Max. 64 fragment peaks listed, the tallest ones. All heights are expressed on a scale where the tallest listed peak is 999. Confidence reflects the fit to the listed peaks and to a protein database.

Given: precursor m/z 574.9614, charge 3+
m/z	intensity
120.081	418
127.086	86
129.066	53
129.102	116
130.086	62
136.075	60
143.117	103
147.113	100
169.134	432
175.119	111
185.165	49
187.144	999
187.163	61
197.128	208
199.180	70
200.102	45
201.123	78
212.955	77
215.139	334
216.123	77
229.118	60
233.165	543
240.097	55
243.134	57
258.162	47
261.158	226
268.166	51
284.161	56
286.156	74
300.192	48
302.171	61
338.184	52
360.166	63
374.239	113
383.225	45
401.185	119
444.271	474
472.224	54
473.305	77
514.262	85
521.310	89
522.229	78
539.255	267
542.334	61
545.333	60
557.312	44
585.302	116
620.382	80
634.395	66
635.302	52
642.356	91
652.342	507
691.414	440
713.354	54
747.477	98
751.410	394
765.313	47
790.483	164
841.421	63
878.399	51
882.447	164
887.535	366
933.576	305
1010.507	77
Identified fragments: 652.342 is y5; 751.410 is y6; 539.255 is y4; 882.447 is y7; 401.185 is b3; 585.302 is b5; 175.119 is y1; 514.262 is b4; 522.229 is y4-NH3; 1010.507 is y8; 286.156 is b2; 841.421 is b7; 136.075 is imm. Y; 713.354 is b6; 338.184 is y2; 258.162 is a2; 557.312 is a5
Assignment: VWDLAQQMVLNSYR 99%
Molecular formula: C77H119N21O22S
Precursor error: +3.7 ppm
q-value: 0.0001
Protein match: Methylosome protein WDR77 (WDR77, Q5E9I7)
Residues: 151-164
Organism: Bos taurus
Order not fixed by the main ion series: V1-W2, N11-S12
Looks chimeric with: TISVILFLNK, charge 2, m/z 574.36; its peaks: 147.113 is y1; 215.139 is b2; 261.158 is y2; 302.171 is b3; 374.239 is y3; 521.310 is y4; 634.395 is y5; 747.477 is y6; 933.576 is y8

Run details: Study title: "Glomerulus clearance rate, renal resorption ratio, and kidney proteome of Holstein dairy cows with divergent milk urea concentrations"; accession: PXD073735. The sample is from Bos taurus. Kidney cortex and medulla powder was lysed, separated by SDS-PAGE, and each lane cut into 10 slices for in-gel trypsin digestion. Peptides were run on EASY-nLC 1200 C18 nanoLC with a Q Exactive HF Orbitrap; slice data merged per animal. Sample conditions: strain: German Holstein; material: kidney cortex and medulla; medium: total mixed ration, 15% crude protein. The proteins were cleaved with trypsin. Analysis was carried out on Q Exactive HF.